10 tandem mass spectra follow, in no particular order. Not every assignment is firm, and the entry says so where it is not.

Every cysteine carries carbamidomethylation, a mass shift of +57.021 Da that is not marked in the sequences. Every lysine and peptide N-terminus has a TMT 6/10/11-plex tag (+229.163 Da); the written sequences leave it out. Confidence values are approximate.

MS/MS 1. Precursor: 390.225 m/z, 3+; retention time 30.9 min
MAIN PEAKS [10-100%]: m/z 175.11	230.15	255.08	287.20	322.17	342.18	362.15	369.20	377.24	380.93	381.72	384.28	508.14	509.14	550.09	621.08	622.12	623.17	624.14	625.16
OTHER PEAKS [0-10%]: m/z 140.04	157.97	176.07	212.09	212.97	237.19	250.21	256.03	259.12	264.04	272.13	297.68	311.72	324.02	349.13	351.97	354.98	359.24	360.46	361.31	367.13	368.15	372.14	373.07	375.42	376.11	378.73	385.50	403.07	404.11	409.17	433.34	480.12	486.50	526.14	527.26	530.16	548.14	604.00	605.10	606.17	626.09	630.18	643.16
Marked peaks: nothing assigned
Putative peptide: unassigned

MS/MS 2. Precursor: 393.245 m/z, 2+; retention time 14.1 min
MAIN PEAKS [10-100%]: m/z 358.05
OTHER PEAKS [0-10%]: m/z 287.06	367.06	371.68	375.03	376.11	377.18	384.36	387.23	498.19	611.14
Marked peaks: nothing assigned
Putative peptide: unknown

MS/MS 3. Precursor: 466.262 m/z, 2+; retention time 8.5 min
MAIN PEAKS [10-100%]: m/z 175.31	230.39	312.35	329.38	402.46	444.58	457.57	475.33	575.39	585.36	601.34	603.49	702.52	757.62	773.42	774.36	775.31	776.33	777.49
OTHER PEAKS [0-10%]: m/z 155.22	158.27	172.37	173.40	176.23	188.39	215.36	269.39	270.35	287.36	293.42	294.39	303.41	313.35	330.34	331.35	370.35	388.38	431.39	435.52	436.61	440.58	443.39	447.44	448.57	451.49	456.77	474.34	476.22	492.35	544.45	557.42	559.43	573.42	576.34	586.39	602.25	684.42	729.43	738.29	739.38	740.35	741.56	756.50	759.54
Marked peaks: y1-NH3 (158.27); y1 (175.31); y2-NH3 (215.36); a1 (303.41); y3-NH3 (312.35); y3 (329.38); b1 (331.35); b2-H2O (370.35); b2 (388.38); b3 (475.33); b3 13C (476.22); y5 (544.45); b4-H2O (585.36); y6 (601.34); y6 13C (602.25); b4 (603.49); b6 (757.62)
Putative peptide: TGSQPGR
Confidence in the match: 0.65
Runners-up: another sequence or form (confidence 0.35)

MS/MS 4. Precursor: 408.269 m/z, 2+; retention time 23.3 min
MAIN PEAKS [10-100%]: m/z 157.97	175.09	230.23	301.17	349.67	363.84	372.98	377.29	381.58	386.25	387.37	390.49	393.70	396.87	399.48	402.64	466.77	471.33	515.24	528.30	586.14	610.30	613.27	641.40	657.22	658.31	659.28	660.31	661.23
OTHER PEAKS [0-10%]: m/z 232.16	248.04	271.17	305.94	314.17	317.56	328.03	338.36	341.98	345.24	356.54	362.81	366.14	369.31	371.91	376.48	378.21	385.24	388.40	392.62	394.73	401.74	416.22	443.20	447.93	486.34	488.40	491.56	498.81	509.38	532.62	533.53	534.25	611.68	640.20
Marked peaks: nothing assigned
Putative peptide: no peptide assigned

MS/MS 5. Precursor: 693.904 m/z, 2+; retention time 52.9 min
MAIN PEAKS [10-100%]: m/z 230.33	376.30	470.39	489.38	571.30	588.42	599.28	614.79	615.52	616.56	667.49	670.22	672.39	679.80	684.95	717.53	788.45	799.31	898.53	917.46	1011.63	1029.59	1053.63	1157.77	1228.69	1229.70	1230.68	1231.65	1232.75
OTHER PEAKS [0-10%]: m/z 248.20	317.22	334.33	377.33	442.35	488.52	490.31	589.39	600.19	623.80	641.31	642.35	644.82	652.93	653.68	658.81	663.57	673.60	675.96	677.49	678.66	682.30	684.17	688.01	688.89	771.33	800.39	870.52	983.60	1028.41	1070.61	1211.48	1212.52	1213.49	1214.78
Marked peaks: nothing assigned
Putative peptide: unknown

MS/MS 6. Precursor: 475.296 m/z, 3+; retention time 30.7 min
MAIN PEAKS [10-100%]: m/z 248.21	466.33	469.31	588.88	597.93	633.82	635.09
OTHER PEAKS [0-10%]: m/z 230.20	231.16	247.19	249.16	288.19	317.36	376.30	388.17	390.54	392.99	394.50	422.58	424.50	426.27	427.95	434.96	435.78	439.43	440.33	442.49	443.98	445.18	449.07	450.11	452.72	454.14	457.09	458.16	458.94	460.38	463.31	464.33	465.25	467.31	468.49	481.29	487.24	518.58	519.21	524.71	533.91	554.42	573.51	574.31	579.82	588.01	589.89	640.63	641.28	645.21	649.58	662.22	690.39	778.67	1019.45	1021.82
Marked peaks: nothing assigned
Putative peptide: no confident match

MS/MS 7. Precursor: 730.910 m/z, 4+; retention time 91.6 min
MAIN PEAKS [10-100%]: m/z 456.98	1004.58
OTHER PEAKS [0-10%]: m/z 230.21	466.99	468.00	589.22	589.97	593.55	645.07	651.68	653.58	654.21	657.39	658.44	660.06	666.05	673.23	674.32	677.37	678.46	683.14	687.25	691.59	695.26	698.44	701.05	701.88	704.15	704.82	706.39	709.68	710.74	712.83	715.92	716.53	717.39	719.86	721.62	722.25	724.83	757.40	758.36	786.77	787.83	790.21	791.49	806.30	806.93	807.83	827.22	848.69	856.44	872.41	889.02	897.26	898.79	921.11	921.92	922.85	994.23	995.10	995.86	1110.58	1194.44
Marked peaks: nothing assigned
Putative peptide: no peptide assigned

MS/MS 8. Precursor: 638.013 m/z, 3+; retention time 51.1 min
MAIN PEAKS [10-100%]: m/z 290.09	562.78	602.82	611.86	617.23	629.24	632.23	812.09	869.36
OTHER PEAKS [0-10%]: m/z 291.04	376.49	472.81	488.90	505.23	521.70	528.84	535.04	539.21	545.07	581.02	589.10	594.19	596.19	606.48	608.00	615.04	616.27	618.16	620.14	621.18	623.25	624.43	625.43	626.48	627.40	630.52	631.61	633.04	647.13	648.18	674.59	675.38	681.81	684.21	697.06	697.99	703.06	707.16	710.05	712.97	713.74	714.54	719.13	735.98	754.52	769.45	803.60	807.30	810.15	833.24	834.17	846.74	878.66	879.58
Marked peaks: nothing assigned
Putative peptide: none found

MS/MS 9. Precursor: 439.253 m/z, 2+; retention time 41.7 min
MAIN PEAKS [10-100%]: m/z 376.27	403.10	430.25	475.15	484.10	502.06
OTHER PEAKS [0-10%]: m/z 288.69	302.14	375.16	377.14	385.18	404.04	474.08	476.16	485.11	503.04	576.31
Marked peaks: nothing assigned
Putative peptide: no confident match

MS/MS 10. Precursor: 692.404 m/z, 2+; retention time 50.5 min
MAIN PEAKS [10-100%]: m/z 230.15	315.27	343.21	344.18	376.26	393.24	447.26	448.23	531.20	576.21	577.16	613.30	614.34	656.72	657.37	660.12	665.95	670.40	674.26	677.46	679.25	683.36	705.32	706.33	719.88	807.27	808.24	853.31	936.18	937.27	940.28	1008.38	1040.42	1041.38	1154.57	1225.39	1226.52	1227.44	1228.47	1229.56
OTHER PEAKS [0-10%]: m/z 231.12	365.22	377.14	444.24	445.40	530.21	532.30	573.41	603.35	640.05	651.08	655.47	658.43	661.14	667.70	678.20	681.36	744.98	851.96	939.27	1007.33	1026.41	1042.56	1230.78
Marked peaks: nothing assigned
Putative peptide: none found

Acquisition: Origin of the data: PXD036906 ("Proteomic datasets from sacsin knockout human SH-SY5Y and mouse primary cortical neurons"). Sample species: Mus musculus. For digestion, trypsin was used. Fragmentation technique: CID. Fragment m/z values are accurate only to about 0.5.